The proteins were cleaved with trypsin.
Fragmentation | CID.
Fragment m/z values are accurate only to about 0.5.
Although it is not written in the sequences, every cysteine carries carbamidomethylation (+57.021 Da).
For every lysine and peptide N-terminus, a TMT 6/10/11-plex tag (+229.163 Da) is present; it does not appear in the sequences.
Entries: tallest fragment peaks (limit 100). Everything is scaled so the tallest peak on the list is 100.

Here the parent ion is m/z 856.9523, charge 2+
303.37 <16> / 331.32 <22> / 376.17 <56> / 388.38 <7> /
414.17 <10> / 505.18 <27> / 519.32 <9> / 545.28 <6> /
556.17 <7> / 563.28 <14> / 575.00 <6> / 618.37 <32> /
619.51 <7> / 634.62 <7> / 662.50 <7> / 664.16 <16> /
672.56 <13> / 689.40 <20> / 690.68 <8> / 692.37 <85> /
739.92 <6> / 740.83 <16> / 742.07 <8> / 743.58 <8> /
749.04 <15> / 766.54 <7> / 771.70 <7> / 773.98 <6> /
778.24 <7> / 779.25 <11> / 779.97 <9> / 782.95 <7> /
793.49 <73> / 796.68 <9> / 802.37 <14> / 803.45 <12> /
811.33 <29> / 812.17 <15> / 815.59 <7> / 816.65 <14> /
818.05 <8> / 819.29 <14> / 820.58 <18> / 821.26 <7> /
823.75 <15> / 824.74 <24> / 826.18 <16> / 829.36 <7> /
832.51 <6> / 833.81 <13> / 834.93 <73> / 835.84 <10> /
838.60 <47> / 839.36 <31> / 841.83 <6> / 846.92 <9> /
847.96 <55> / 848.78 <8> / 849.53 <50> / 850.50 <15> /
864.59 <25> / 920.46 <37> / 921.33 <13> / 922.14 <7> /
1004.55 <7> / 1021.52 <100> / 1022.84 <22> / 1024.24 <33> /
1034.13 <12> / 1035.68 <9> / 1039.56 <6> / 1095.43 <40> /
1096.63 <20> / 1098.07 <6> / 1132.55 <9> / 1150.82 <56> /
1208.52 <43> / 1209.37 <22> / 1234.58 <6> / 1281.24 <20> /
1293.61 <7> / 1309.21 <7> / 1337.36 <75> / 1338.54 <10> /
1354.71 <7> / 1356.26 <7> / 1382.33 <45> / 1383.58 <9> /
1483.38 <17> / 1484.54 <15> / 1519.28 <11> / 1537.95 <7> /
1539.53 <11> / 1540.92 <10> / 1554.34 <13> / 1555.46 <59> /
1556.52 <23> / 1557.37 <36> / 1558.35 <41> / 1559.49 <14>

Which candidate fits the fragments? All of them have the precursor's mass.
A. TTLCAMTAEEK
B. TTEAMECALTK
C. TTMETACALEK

C
Number of matched b and y ions: 9 for A, 6 for B and 19 for C.

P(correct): 99%
Peak identities: 1021.52 is y7 | 692.37 is b4 | 1337.36 is b10 | 793.49 is b5 | 1150.82 is y8 | 376.17 is y1 | 847.96 is parent-H2O 2+ | 849.53 is y5 | 1382.33 is y10 | 1208.52 is b9 | 1095.43 is b8 | 920.46 is y6 | 1024.24 is b7 | 618.37 is y3 | 505.18 is y2 | 331.32 is b1 | 1209.37 is b9 13C | 689.40 is y4 | 303.37 is a1 | 850.50 is y5 13C | 563.28 is b3 | 921.33 is y6 13C | 414.17 is b2-H2O | 1338.54 is b10 13C | 1132.55 is y8-H2O | 1004.55 is y7-NH3 | 619.51 is y3 13C | 545.28 is b3-H2O | 832.51 is y5-NH3